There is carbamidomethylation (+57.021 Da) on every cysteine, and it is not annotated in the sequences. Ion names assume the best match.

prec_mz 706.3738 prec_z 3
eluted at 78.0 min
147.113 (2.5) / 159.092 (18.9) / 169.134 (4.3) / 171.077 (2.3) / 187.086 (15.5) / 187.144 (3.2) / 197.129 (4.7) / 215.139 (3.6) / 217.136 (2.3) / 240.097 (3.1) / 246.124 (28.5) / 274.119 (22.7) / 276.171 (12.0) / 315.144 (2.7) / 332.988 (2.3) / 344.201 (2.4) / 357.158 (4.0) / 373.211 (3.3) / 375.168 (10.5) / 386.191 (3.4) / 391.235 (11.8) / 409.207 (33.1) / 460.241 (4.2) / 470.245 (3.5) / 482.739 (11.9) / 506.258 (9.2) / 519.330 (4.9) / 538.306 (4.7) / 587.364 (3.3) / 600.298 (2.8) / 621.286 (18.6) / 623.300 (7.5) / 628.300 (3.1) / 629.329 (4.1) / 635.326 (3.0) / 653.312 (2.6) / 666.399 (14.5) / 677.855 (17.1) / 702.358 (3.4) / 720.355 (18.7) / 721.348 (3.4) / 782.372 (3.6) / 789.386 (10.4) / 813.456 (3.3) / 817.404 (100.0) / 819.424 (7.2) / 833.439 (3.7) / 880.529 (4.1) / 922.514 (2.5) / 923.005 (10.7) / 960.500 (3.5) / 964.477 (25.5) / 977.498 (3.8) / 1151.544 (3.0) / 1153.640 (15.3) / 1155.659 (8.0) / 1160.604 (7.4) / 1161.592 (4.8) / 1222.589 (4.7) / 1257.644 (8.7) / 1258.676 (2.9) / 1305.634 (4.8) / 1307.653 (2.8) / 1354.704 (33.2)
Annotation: 147.113 (y_1) | 506.258 (y_5) | 621.286 (y_6) | 720.355 (y_7) | 817.404 (y_8) | 409.207 (y_8^2) | 964.477 (y_9) | 482.739 (y_9^2) | 1160.604 (y_11) | 1257.644 (y_12) | 629.329 (y_12^2) | 1354.704 (y_13) | 677.855 (y_13^2) | 274.119 (b_2) | 375.168 (b_3) | 635.326 (b_5) | 1153.640 (b_10) | 357.158 (b_3-H2O) | 470.245 (b_4-H2O) | 373.211 (b_6-H2O^2) | 977.498 (b_18-NH3^2) | 246.124 (a_2) | 169.134 (PV-CO internal) | 187.144 (TL-CO internal) | 197.129 (PV internal) | 215.139 (TL internal) | 276.171 (FK internal) | 391.235 (PPPV internal) | 538.306 (PPPVF internal) | 159.092 (immonium W)
Suggested sequence: SWTLFKPPPVFPVDNSSAK (0.99)
Modifications: none
Formula: C101H149N23O27
Theoretical neutral mass: 2116.0993 Da
Mass error: +0.1 ppm
Matched intensity: 73%
Taxon: Homo sapiens
Observed mass: 2116.100 Da
Stretches of unproven order: S1-W2, L4-F5, P9-V10, N15-A18

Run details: Taxonomy: Homo sapiens. Experimental condition: strain: U2OS; extract: His10-SUMO-2 conjugate purification (denaturing). Peptides were fragmented with HCD.